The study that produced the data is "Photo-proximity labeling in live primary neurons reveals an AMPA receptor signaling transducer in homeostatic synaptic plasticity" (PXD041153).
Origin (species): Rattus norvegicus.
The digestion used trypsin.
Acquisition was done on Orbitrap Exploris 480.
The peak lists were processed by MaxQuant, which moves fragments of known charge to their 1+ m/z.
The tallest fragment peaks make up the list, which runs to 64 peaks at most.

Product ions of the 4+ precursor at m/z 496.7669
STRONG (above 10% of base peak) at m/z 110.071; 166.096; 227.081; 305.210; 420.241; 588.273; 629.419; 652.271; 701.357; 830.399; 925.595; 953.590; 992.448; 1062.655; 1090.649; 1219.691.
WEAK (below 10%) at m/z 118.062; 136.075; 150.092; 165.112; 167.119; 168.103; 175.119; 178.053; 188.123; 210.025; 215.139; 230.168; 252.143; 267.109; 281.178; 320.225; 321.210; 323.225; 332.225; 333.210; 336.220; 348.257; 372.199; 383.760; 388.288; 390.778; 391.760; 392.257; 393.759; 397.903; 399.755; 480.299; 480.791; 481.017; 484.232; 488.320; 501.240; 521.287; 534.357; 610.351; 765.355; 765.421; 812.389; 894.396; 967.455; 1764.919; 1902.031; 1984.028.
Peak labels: y1 +R = 175.119 | y5 = 652.271 | y6 +I = 765.355 | y7 +E = 894.396 | b1 +[TMTpro]-N[Deamidated] = 420.241 | b2 +T = 521.287 | b3 +K[TMTpro] = 953.590 | b4 +H = 1090.649 | b5 +E = 1219.691 | b5++ = 610.351 | y3-CH4SO = 372.199 | y4-CH4SO = 501.240 | y5-CH4SO = 588.273 | y6-CH4SO = 701.357 | y7-CH4SO = 830.399 | y8-CH4SO = 967.455 | a3 = 925.595 | a4 = 1062.655 | prec = 1984.028 | HE internal = 267.109 | TK[TMTpro] internal = 534.357 | imm. H = 110.071
Candidate: [TMTpro]-N[Deamidated]TK[TMTpro]HEISEM[Oxidation]NR
Assignment confidence: 0.99
Also possible: none close
PTMs: a TMTpro tag on the N-terminus, deamidation on N1, a TMTpro tag on K3 and oxidation on M9 | Formula: C70[13C]14H140N20[15N]4O28S | Precursor mass error: +2.2 ppm | Backbone bonds with an ion: 7 of 10 | Observed mass: 1983.038 Da | Stretches of unproven order: S7-N10